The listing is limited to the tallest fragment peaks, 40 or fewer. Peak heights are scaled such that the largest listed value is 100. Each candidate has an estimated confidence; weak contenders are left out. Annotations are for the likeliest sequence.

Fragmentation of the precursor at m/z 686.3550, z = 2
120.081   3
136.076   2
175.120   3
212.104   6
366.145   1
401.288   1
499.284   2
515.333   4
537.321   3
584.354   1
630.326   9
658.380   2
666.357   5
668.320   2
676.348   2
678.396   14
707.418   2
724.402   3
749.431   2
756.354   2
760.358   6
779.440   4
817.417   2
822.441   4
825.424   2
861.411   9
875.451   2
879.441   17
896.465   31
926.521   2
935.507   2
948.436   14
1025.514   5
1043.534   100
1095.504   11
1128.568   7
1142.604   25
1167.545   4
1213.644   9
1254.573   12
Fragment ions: imm(F) (120.081); imm(Y) (136.076); y1 (175.120); b3-H2O (212.104); int(FW[Dioxidation]) (366.145); y3 (401.288); y4 (515.333); y5 (678.396); y6-NH3 (879.441); y6 (896.465); y7 (1043.534); y8 (1142.604); y9 (1213.644)
Likeliest peptide: GTAVFW[Dioxidation]YNLLR [high]
Modified residues: dioxidation on W6
Explained intensity: 64%
Source protein: Prolyl 4-hydroxylase subunit alpha-2 (P4HA2, O15460)
Residues: 481-491
Organism: Homo sapiens
Precursor neutral mass: 1370.695 Da
Order not shown by the fragments: G1-T2

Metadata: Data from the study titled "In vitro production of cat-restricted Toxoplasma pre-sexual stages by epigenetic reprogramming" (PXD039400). The study's record names Homo sapiens and Toxoplasma gondii RH. Sample details: strain: RH AP2XII-1 mAID / AP2XI-2 mAID; material: infected human foreskin fibroblast cells; genotype: AP2XII-1 and AP2XI-2 conditional double knockdown (auxin-inducible degron); treatment: indole-3-acetic acid (AP2 depletion); time: 48 h; medium: DMEM with 10% fetal bovine serum. Protein cleavage by trypsin. The experiment used Q Exactive HF as its mass spectrometer.